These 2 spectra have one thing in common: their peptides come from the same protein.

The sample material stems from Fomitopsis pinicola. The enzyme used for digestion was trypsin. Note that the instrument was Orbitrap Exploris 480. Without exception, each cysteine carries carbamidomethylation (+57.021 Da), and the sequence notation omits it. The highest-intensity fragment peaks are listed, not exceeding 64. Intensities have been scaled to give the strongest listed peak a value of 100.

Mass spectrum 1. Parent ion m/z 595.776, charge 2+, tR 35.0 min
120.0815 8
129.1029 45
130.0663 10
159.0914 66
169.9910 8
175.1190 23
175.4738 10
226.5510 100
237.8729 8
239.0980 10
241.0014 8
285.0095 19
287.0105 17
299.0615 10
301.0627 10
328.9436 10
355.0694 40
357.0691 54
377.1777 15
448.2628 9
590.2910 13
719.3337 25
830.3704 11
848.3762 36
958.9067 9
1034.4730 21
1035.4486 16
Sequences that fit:
1. GVWEENVSDR: near certain, 99%
Assignments:
120.0815 8 n/a
129.1029 45 a2
130.0663 10 n/a
159.0914 66 Imm-W
169.9910 8 n/a
175.1190 23 y1
175.4738 10 n/a
226.5510 100 n/a
237.8729 8 n/a
239.0980 10 n/a
241.0014 8 n/a
285.0095 19 n/a
287.0105 17 n/a
299.0615 10 n/a
301.0627 10 n/a
328.9436 10 n/a
355.0694 40 n/a
357.0691 54 n/a
377.1777 15 y3
448.2628 9 n/a
590.2910 13 y5
719.3337 25 y6
830.3704 11 y7-18
848.3762 36 y7
958.9067 9 n/a
1034.4730 21 n/a
1035.4486 16 n/a

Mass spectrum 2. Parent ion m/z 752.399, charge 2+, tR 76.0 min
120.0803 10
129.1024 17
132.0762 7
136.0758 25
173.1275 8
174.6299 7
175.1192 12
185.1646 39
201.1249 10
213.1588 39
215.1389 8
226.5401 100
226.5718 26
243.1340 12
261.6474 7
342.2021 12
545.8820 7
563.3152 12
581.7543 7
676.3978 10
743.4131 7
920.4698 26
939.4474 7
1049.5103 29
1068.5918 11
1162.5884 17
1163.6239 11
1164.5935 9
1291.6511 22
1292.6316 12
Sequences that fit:
1. VLELEDELSTSLR: near certain, 99%
Assignments:
120.0803 10 n/a
129.1024 17 n/a
132.0762 7 n/a
136.0758 25 n/a
173.1275 8 internal-LS-28
174.6299 7 n/a
175.1192 12 y1
185.1646 39 a2
201.1249 10 internal-LS
213.1588 39 b2
215.1389 8 internal-LE-28
226.5401 100 n/a
226.5718 26 n/a
243.1340 12 internal-LE
261.6474 7 n/a
342.2021 12 b3
545.8820 7 n/a
563.3152 12 y5
581.7543 7 n/a
676.3978 10 y6
743.4131 7 n/a
920.4698 26 y8
939.4474 7 n/a
1049.5103 29 y9
1068.5918 11 n/a
1162.5884 17 y10
1163.6239 11 n/a
1164.5935 9 n/a
1291.6511 22 y11
1292.6316 12 n/a

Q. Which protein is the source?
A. SCD domain-containing protein (FOMPIDRAFT_1116844, S8EG01, Fomitopsis schrenkii).

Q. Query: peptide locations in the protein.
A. GVWEENVSDR (515-524), VLELEDELSTSLR (772-784).

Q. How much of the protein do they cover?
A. 23/1420 residues (2%).